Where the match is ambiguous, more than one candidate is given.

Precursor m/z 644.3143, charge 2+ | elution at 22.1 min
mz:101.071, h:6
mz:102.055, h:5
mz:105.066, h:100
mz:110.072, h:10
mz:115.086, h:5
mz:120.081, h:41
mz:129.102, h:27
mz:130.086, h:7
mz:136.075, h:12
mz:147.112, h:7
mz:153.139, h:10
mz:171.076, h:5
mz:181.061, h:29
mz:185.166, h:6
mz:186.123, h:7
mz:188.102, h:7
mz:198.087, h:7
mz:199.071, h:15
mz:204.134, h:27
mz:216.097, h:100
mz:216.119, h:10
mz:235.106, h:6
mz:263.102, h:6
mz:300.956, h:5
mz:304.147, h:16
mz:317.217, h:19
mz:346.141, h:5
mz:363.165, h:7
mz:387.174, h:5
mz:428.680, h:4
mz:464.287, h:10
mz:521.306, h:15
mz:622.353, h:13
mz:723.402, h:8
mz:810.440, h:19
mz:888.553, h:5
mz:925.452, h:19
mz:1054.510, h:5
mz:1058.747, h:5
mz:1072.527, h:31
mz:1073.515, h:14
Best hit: SQFDSTTGFLGK
ID confidence: confident, 99%
Next best: n/a
Calculated mass: 1286.6143 Da; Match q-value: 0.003; Organism: Homo sapiens; Residues whose order the peaks leave open: S1-Q2
Annotation: 216.097: b2, 120.081: immonium F, 1072.527: y10, 129.102: y1-H2O, 204.134: y2, 317.217: y3, 810.440: y8, 925.452: y9, 199.071: b2-NH3, 521.306: y5, 1073.515: y10+i, 622.353: y6, 464.287: y4, 723.402: y7, 147.112: y1, 363.165: b3, 188.102: a2, 186.123: y2-H2O, 198.087: b2-H2O, 130.086: y1-NH3, 235.106: int FD-CO, 101.071: immonium Q, 263.102: int FD, 1054.510: y10-H2O, 346.141: b3-NH3

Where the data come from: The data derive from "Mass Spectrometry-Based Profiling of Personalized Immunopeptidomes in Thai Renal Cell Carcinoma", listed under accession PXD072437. The biological source of the sample is Homo sapiens. The sample: material: kidney tumour tissue; clinical group: renal cell carcinoma; extract: HLA class I immunopeptides (W6/32 immunoprecipitation); fraction: 3. Protease treatment was omitted before the peptides were measured. Data acquired on Q Exactive HF.